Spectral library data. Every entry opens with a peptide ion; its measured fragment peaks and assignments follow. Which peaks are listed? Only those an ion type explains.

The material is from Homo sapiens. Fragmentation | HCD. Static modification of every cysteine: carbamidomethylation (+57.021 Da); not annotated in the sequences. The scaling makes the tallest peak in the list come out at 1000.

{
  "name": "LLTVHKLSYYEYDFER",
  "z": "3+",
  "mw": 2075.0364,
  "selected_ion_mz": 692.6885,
  "data": [[110.072,297,"Imm-H"],[120.082,392,"Imm-F"],[136.076,945,"Imm-Y"],[175.120,382,"y1"],[199.181,588,"a2"],[227.176,221,"b2"],[237.136,101,"int. VH"],[265.119,96,"int. YE-28"],[266.162,196,"int. HK"],[293.115,85,"int. YE"],[310.213,138,"b3-18"],[320.173,82,"int. TVH-18"],[338.183,175,"int. TVH"],[451.232,851,"y3"],[466.282,89,"int. TVHK"],[566.259,469,"y4"],[729.324,1000,"y5"],[825.390,110,"y12^2+"],[840.356,159,"y6-18"],[858.366,735,"y6"],[1021.430,547,"y7"],[1184.490,229,"y8"],[1271.532,351,"y9"],[1384.610,309,"y10"]]
}
Confidence: 0.99

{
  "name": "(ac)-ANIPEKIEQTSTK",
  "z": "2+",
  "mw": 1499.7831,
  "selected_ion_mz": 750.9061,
  "data": [[114.057,109,"b1"],[130.088,18,"y1-17"],[147.115,27,"y1"],[227.107,30,"int. PE"],[228.101,701,"b2"],[248.164,34,"y2"],[313.191,318,"a3"],[335.196,53,"y3"],[341.187,50,"b3"],[436.249,43,"y4"],[580.822,428,"y10^2+"],[693.348,71,"y6"],[742.393,45,"precursor-17^2+"],[806.431,50,"y7"],[1160.630,1000,"y10"]]
}
Confidence: 0.99

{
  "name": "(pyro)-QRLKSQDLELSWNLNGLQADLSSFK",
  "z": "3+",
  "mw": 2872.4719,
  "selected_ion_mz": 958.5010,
  "data": [[101.071,263,"Imm-Q"],[102.056,235,"Imm-E"],[120.081,567,"Imm-F"],[129.103,1000,"y1-18"],[147.113,198,"y1"],[159.092,698,"Imm-W"],[201.124,243,"int. LS"],[215.139,144,"int. LE-28"],[228.135,149,"int. NL"],[243.134,205,"int. LE"],[246.124,147,"int. SW-28"],[268.141,144,"b2"],[274.119,185,"int. SW"],[294.182,160,"y2"],[381.212,215,"y3"],[468.246,271,"y4"],[509.320,151,"b4"],[581.332,314,"y5"],[696.356,182,"y6"],[767.395,281,"y7"],[791.405,188,"b13^2+"],[839.439,489,"b7"],[895.453,248,"y8"],[1065.563,273,"y10"],[1081.566,405,"b9"],[1179.610,263,"y11"],[1194.648,204,"b10"],[1263.669,150,"b11-18"]]
}
Confidence: 0.99

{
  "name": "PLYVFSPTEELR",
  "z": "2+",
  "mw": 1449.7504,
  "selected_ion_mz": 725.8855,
  "data": [[120.082,44,"Imm-F"],[136.076,212,"Imm-Y"],[158.093,26,"y1-17"],[175.120,117,"y1"],[183.150,965,"a2"],[211.145,1000,"b2"],[235.145,198,"int. YV-28"],[249.161,48,"int. LY-28"],[263.140,68,"int. YV"],[271.177,23,"y2-17"],[277.156,63,"int. LY"],[288.204,226,"y2"],[374.209,675,"b3"],[417.248,91,"y3"],[445.284,160,"a4"],[457.196,43,"int. PTEE"],[473.278,95,"b4"],[570.281,24,"int. PTEEL"],[647.344,34,"y5"],[744.392,433,"y6"],[813.415,32,"y7-18"],[831.424,512,"y7"],[960.482,59,"y8-18"],[978.493,878,"y8"],[1077.562,377,"y9"],[1222.609,25,"y10-18"],[1240.628,436,"y10"],[1353.708,46,"y11"]]
}
Confidence: 0.99